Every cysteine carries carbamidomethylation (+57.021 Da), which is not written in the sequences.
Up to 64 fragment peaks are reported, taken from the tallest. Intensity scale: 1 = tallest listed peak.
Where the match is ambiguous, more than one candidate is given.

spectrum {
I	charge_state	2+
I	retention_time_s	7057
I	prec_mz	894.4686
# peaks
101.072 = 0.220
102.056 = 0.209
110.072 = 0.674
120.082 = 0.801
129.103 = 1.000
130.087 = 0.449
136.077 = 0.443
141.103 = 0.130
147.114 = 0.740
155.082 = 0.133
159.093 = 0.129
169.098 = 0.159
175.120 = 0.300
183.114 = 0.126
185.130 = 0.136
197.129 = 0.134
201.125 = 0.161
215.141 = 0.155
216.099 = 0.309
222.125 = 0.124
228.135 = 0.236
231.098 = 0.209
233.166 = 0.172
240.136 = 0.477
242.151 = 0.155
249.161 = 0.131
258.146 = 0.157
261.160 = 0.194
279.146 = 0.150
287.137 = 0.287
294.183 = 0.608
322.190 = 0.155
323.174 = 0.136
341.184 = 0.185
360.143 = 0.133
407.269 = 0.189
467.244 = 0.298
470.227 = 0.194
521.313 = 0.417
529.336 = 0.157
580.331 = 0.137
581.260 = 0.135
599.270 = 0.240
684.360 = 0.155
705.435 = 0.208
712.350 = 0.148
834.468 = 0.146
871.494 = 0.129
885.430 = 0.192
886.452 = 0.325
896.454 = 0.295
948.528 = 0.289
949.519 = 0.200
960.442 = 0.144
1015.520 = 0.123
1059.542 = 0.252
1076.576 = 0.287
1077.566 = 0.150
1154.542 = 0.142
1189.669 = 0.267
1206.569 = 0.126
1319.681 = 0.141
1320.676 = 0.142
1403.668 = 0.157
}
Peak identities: 101.072 imm(Q), 102.056 imm(E), 120.082 imm(F), 129.103 y1-H2O, 130.087 y1-NH3, 147.114 y1, 185.130 int AI, 222.125 b2-H2O, 228.135 int IN, 231.098 int TE, 233.166 int LF-CO, 240.136 b2, 242.151 int LQ, 261.160 int LF, 294.183 y2, 323.174 b3-H2O, 341.184 b3, 360.143 int TEE, 407.269 y3, 470.227 b4, 521.313 y4, 581.260 b5-H2O, 599.270 b5, 684.360 a6, 705.435 y6, 712.350 b6, 834.468 y7, 948.528 y8, 1059.542 y9-NH3, 1076.576 y9, 1154.542 b10, 1189.669 y10
Candidates, best first:
1) [Gln->pyro-Glu]-QKTEELQNEAINLFK	0.99
PTMs: cyclisation to pyroglutamate on the N-terminus
Chemical formula: C79H126N20O27
Theoretical neutral mass: 1786.9101 Da
Explained intensity: 59%
Cleavages seen: 13 of 14
Source protein: Heat shock protein SSC1, mitochondrial (SSC1, P83784)
Protein's organism: Candida albicans
Precursor neutral mass: 1786.923 Da

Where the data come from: organism=Candida albicans. Proteolysis was carried out with trypsin. For these measurements the instrument was LTQ Orbitrap Elite and fragmentation was done by HCD.